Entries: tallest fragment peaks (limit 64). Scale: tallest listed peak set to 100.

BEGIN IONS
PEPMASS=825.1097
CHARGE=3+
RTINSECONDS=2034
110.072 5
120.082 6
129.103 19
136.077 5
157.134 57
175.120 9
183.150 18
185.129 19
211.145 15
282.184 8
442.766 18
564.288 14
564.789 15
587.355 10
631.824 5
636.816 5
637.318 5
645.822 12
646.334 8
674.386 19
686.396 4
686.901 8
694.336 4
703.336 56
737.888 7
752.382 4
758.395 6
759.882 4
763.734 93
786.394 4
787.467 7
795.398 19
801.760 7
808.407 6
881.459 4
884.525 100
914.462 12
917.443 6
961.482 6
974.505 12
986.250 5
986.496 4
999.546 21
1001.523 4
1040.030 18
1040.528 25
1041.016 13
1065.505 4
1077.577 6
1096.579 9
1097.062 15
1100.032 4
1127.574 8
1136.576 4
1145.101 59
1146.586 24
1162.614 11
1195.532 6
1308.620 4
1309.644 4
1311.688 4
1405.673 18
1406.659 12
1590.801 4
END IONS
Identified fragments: y1 +R at 175.120, y5 at 587.355, y6 +S at 674.386, y7 +L at 787.467, y8 +P at 884.525, y8(2+) at 442.766, y9 +D at 999.546, y10 +Y at 1162.614, y15(2+) at 881.459, y16(2+) +W at 974.505, y17(2+) +M at 1040.030, y18(2+) +L at 1096.579, y19(2+) +P at 1145.101, y19(3+) at 763.734, b2 +AL at 185.129, b3 +P at 282.184, b11 at 1311.688, b12(2+) +Y at 737.888, b13(2+) +D at 795.398, y19-NH3(2+) at 1136.576, b13-H2O(2+) at 786.394, a2 at 157.134, int LP-CO at 183.150, int LP at 211.145, Imm-Y at 136.077, y17(2+)+i at 1040.528
Shortlist: {"ALPLMWREGEKYDPLSGELIR": "confident"}
Mods: none; Elemental formula: C112H177N29O32S; Matched intensity: 62%; Bond coverage: 12 of 20; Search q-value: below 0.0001; From protein: glycerol-3-phosphate dehydrogenase (DEACI_1301, A0A8S0W2E3); Position in protein: 488-508; Species: Acididesulfobacillus acetoxydans

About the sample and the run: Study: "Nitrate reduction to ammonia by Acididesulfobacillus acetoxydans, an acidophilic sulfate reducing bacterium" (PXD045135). Sample origin: Acididesulfobacillus acetoxydans. Sample details: strain: DSM 29876; material: cells; medium: anoxic basal medium with glycerol and yeast extract; time: mid-exponential phase; treatment: nitrate as electron acceptor (20 mM nitrate). Protease for the digest: trypsin. Mass spectrometer Orbitrap Exploris 480, fragmentation HCD.